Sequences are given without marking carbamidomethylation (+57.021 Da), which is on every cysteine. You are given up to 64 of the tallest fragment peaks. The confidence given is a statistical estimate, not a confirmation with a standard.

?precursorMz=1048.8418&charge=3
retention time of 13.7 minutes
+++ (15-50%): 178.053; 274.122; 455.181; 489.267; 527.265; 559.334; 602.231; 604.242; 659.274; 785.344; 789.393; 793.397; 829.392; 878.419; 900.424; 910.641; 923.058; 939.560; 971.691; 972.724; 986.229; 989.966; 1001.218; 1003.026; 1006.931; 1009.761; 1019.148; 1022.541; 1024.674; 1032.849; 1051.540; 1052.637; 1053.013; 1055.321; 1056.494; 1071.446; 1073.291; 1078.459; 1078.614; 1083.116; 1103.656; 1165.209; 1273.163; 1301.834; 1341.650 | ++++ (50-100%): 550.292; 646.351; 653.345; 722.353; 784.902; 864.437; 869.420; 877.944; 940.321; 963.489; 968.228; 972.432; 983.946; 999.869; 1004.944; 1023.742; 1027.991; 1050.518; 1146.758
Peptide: ESGQAEPLQKEELQSGVDAGNIAAQQYQR (0.60)
Fragment annotation: 1050.518 -> b10-H2O | 864.437 -> y7 | 722.353 -> y5 | 455.181 -> b5-H2O | 489.267 -> y8 2+ | 789.393 -> y15 2+ | 602.231 -> b6 | 989.966 -> b19-H2O 2+ | 793.397 -> y6

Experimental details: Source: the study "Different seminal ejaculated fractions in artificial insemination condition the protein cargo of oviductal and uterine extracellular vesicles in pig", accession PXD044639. The sample comes from Sus scrofa domesticus. Conditions of this sample: strain: Large White x Landrace crossbred sows; time: day 6 after onset of estrus or insemination; method: Agilent 6550 Q-TOF, reversed-phase C18, positive ESI, auto MS/MS. Cleaved with trypsin. The technique used to fragment the peptides was CID.